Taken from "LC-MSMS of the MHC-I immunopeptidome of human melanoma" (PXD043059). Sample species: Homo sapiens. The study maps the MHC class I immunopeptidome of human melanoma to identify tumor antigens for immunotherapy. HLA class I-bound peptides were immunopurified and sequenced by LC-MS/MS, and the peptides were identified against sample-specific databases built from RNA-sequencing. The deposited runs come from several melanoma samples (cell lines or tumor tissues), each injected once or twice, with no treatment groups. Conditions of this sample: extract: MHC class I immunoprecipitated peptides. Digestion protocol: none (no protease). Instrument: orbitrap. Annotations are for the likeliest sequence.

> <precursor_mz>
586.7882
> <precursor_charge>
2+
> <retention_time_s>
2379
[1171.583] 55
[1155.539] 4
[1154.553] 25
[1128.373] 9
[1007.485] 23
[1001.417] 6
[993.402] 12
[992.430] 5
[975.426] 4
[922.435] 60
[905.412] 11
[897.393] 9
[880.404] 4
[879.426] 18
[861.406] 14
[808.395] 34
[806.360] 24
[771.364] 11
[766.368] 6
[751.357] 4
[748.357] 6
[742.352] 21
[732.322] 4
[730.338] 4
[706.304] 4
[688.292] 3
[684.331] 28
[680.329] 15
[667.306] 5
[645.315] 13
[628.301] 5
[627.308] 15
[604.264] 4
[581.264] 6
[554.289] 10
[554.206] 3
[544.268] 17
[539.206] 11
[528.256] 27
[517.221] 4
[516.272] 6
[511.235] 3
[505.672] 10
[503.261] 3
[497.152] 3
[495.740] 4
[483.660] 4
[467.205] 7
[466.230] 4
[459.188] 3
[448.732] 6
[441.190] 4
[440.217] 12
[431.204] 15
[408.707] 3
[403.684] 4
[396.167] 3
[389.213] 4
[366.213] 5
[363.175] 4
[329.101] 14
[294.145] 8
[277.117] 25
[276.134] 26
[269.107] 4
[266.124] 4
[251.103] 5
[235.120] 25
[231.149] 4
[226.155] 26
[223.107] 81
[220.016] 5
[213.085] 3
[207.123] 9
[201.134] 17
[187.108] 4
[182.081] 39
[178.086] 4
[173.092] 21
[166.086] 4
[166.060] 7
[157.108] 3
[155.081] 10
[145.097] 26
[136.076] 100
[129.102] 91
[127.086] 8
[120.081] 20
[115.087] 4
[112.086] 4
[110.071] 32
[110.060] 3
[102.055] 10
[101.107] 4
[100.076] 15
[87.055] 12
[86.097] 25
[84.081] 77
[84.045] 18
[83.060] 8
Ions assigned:
m/z 166.086: y1
m/z 294.145: y2
m/z 431.204: y3
m/z 528.256: y4
m/z 766.368: y6
m/z 897.393: y7
m/z 544.268: b4
m/z 645.315: b5
m/z 879.426: b7
m/z 440.217: b7++
m/z 1007.485: b8
m/z 276.134: y2-H2O
m/z 277.117: y2-NH3
m/z 748.357: y6-H2O
m/z 627.308: b5-H2O
m/z 363.175: b6-NH3++
m/z 101.107: a1
m/z 516.272: a4
m/z 84.045: imm(Q-NH3)
m/z 84.081: imm(K-NH3)
m/z 110.071: imm(H)
m/z 120.081: imm(F)
Best hit: KFMHTPHQF, firm, 99%
Modifications: none
Molecular formula: C55H77N15O12S
Monoisotopic mass: 1171.5597 Da
Precursor error: +1.8 ppm
Explained intensity: 26%
Cleavages seen: 7 of 8
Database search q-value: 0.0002
Species: Homo sapiens
Order not fixed by the main ion series: K1-F2